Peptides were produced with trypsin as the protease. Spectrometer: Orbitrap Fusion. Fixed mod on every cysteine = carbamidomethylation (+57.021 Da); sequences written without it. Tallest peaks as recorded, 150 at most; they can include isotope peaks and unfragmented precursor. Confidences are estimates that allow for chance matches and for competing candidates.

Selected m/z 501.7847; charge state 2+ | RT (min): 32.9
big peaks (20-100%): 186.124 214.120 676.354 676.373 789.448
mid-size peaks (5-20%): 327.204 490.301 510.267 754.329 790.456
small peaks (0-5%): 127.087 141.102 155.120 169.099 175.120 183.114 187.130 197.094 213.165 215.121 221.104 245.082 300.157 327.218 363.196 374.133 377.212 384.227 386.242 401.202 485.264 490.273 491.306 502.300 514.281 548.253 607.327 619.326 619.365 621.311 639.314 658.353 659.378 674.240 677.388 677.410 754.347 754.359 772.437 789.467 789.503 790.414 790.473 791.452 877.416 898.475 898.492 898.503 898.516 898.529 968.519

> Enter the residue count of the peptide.
9 residues in total.

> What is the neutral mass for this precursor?
Subtract 1.00728 from the m/z and multiply the result by 2: 1001.555 Da.

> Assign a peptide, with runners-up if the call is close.
NVIGEITTR [0.99]

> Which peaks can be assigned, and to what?
175.120 y1, 186.124 a2, 187.130 a2 isotope, 197.094 b2-17, 214.120 b2, 215.121 b2 isotope, 300.157 int. IGE, 327.204 b3, 377.212 y3, 384.227 b4, 401.202 int. GEIT, 490.301 y4, 491.306 y4 isotope, 658.353 y6-18, 676.354 y6, 789.448 y7

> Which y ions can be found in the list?
y1, y3, y4, y6 and y7.

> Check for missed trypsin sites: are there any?
No missed cleavages.

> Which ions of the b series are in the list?
b2, b3 and b4.